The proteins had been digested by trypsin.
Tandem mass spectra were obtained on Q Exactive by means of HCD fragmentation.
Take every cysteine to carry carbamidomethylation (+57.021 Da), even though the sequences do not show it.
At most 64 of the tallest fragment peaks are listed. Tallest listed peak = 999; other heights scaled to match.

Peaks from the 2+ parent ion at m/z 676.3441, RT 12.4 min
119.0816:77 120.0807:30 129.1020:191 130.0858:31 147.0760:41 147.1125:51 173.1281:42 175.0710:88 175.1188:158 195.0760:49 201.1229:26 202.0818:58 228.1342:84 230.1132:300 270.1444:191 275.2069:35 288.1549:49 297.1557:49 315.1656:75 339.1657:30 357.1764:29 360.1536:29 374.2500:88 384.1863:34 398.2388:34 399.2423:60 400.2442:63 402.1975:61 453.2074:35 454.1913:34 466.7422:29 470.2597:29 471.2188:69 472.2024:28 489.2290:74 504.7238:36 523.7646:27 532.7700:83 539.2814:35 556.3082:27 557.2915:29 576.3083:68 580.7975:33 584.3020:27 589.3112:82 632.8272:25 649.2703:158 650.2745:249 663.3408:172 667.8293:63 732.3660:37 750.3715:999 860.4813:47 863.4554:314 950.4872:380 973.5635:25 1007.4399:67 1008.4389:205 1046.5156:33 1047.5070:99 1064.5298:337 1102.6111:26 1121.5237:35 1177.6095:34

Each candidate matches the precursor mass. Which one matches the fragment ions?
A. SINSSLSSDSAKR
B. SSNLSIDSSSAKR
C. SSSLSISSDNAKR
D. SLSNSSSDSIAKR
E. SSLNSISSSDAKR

Answer: E
b and y ions matched: 12 for A, 11 for B, 6 for C, 11 for D and 16 for E.

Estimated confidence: firm
Assignments: [(147.0760, "a2"), (173.1281, "internal SL-CO"), (175.0710, "b2"), (175.1188, "y1"), (201.1229, "internal SL"), (202.0818, "internal NS"), (228.1342, "internal LN"), (270.1444, "b3-H2O"), (288.1549, "b3"), (297.1557, "internal SLN-H2O"), (315.1656, "internal SLN"), (374.2500, "y3"), (384.1863, "b4-H2O"), (402.1975, "b4"), (466.7422, "y9-H2O^2"), (471.2188, "b5-H2O"), (472.2024, "b5-NH3"), (489.2290, "b5"), (523.7646, "y10-H2O^2"), (532.7700, "y10^2"), (576.3083, "y5"), (580.7975, "y11-NH3^2"), (584.3020, "b6-H2O"), (589.3112, "y11^2"), (632.8272, "y12^2"), (663.3408, "y6"), (667.8293, "prec-NH3^2"), (732.3660, "y7-H2O"), (750.3715, "y7"), (863.4554, "y8"), (950.4872, "y9"), (1046.5156, "y10-H2O"), (1047.5070, "y10-NH3"), (1064.5298, "y10"), (1177.6095, "y11")]